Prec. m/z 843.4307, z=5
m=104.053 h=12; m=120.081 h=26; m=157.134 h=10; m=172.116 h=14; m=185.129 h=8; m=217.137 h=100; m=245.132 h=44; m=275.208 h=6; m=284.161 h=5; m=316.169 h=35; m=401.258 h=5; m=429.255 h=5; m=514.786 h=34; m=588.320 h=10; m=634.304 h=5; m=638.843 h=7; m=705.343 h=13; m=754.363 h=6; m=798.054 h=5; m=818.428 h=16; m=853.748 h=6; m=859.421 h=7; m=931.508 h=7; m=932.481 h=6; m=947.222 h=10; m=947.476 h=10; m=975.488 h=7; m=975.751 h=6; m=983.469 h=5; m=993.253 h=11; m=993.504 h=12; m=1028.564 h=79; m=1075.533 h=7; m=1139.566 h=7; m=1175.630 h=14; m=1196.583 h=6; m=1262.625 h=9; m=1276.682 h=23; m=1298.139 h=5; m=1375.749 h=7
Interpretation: MIALSVDGAASHNEWIKDINEVQNTTVTFPIIADEDKK, probability 90%
Calculated mass: 4212.1049 Da
Backbone bonds with an ion: 12 of 37
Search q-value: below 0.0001
Species: Cellulophaga lytica
Measured neutral mass: 4212.117 Da
Order not shown by the fragments: M1-I2, S5-T26, D34-D36
Assignments: 217.137 a2, 1028.564 y9, 245.132 b2, 316.169 b3, 514.786 y9++, 120.081 immonium F, 1276.682 y11, 818.428 y7, 1175.630 y10, 705.343 y6, 104.053 immonium M, 588.320 y10++, 157.134 int. IA-CO, 185.129 int. IA, 931.508 y8, 1375.749 y12, 638.843 y11++, 275.208 y2, 634.304 y5, 429.255 b4, 401.258 a4

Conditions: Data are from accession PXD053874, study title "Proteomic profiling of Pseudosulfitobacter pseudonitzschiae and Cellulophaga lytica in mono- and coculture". The study's record names Cellulophaga lytica and Pseudosulfitobacter pseudonitzschiae. Sample conditions: material: cells from agar colonies; medium: RMAR agar (1.2% agar). The sample was digested using trypsin. The fragmentation method was HCD, and the measurements were made on Orbitrap Exploris 480.